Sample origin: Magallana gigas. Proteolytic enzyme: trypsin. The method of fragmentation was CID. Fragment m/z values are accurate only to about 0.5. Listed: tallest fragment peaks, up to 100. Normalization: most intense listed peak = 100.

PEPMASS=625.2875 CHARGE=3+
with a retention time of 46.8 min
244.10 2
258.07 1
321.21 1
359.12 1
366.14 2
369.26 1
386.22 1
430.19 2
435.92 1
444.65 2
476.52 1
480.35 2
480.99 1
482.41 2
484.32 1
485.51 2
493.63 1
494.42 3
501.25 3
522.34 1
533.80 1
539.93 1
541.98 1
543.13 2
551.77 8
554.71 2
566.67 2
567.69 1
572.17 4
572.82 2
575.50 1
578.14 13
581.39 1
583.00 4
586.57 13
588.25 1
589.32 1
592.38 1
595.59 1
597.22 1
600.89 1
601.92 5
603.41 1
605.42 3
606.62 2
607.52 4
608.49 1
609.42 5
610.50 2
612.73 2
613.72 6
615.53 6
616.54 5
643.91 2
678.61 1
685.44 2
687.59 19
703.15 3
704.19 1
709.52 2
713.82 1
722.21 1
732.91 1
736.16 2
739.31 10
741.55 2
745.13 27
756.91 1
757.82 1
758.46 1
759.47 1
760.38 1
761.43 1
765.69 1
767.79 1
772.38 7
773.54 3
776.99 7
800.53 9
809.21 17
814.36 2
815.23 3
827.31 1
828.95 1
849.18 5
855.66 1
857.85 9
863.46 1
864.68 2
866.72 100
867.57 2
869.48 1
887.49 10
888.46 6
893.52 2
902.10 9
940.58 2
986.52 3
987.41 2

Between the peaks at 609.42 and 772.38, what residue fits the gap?
gap=162.96; residue=tyrosine (Y); residue mass=163.06

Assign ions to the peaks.
609.42 y(5), 772.38 y(6) +Y, 887.49 y(7) +D, 986.52 y(8) +V, 586.57 y(10)²⁺ +GK, 643.91 y(11)²⁺ +D, 687.59 y(12)²⁺ +S, 745.13 y(13)²⁺ +D, 809.21 y(14)²⁺ +Q, 866.72 y(15)²⁺ +D, 902.10 y(16)²⁺ +A, 501.25 b(5), 888.46 b(9), 551.77 b(11)²⁺ +VD, 578.14 y(15)³⁺ or y(10)-NH3²⁺, 857.85 y(15)-NH3²⁺ or y(15)-H2O²⁺, 610.50 y(5) 13C, 773.54 y(6) 13C

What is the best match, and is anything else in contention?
{"AADQDSDGKVDYSEFVK": "99%"}

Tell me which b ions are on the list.
b5, b9 and b11.

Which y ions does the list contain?
y5, y6, y7, y8, y10, y11, y12, y13, y14, y15 and y16.